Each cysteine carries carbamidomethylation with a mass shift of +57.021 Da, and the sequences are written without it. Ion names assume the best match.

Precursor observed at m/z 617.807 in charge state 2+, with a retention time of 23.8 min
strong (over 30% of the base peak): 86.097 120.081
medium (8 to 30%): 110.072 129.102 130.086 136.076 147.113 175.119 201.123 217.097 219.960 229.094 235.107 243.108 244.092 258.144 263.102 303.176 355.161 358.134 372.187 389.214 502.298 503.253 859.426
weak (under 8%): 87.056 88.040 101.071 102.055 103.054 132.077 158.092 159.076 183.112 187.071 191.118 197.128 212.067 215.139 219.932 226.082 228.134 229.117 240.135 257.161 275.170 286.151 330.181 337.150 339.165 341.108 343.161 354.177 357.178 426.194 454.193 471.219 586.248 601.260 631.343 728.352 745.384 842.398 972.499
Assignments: immonium L/I at 86.097 | immonium N at 87.056 | immonium D at 88.040 | immonium Q at 101.071 | immonium E at 102.055 | immonium F at 120.081 | y1-18 at 129.102 | y1-17 at 130.086 | y1 at 147.113 | int. DI-28 at 201.123 | int. NE-18 at 226.082 | int. IN at 228.134 | int. NN at 229.094 | int. DI at 229.117 | a2 at 235.107 | int. NQ at 243.108 | int. NE at 244.092 | y2-18 at 257.161 | y2-17 at 258.144 | b2 at 263.102 | y2 at 275.170 | int. NEI-18 at 339.165 | int. DIN at 343.161 | int. NEI at 357.178 | int. NNE at 358.134 | y3-17 at 372.187 | y3 at 389.214 | int. INNE at 471.219 | y4 at 502.298 | y5 at 631.343 | y6-17 at 728.352 | y6 at 745.384 | y7-17 at 842.398 | y7 at 859.426
Leading candidate: FDINNEINQK 99%
Mods: none | Chemical formula: C53H83N15O19 | Calculated mass: 1233.5990 Da | Matched intensity: 73% | Bond coverage: 8 of 9 | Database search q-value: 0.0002 | Source protein: 26S proteasome regulatory subunit RPN2, putative (PF3D7_1466300, Q8IKH3) | Taxon: Plasmodium falciparum | Neutral mass: 1233.599 Da

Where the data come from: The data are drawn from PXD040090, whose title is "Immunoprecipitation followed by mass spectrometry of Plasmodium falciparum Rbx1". Species: Plasmodium falciparum 3D7. Parasite lysates (NP-40) immunoprecipitated with Myc-Trap beads; eluates stacked on SDS-PAGE, in-gel trypsin digestion; LC-MS/MS on Q Exactive HF with HCD fragmentation. The sample: genotype: episomal PfRbx1-myc expression; treatment: Myc-Trap immunoprecipitation; extract: anti-Myc immunoprecipitate eluate. Digestion protease: trypsin. Instrument: Q Exactive HF; fragmentation: HCD.